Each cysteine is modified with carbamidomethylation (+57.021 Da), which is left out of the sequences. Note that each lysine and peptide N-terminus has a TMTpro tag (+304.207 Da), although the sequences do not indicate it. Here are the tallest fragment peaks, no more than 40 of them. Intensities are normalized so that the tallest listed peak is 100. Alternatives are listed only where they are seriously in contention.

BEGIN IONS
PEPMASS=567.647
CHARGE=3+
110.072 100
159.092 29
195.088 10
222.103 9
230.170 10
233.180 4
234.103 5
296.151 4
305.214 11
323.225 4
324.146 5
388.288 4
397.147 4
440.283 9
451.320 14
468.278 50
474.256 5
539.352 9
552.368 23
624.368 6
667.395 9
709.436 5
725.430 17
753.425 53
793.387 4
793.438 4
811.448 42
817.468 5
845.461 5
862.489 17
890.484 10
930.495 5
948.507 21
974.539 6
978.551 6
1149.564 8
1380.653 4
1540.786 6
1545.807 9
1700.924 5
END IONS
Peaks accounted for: {"451.320": "y1 +K", "552.368": "y2 +T", "667.395": "y3 +D", "811.448": "y5 +GS", "948.507": "y6 +H", "468.278": "b1 +Y", "753.425": "b3 +VW", "890.484": "b4 +H", "474.256": "b5^2+ +G", "1149.564": "b7 +SD", "793.438": "y5-H2O", "930.495": "y6-H2O", "440.283": "a1", "539.352": "a2", "725.430": "a3", "862.489": "a4", "1700.924": "precursor", "195.088": "internal HG", "296.151": "internal WH-CO", "324.146": "internal WH", "397.147": "internal HGSD", "110.072": "immonium H", "159.092": "immonium W", "305.214": "intact tag"}
Best candidate: YVWHGSDTK
Chance of being right: 99%
Competing matches: n/a
Mods: only the fixed ones | Calculated mass: 1699.9179 Da | Bonds covered: 7 of 8 | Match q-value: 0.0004 | Protein's organism: Python bivittatus

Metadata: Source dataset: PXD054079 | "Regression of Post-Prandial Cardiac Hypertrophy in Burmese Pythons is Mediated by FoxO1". The sample originates from Python bivittatus. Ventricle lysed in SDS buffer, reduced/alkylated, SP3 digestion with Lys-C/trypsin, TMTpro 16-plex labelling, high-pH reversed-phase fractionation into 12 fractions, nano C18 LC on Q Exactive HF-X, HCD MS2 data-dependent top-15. The sample: material: heart ventricle tissue; mixed: pooled feeding timepoints (TMT multiplex). The enzyme used for digestion was trypsin. The mass spectrometer used for acquisition was Q Exactive HF-X. The peak lists were processed by MaxQuant, which moves fragments of known charge to their 1+ m/z.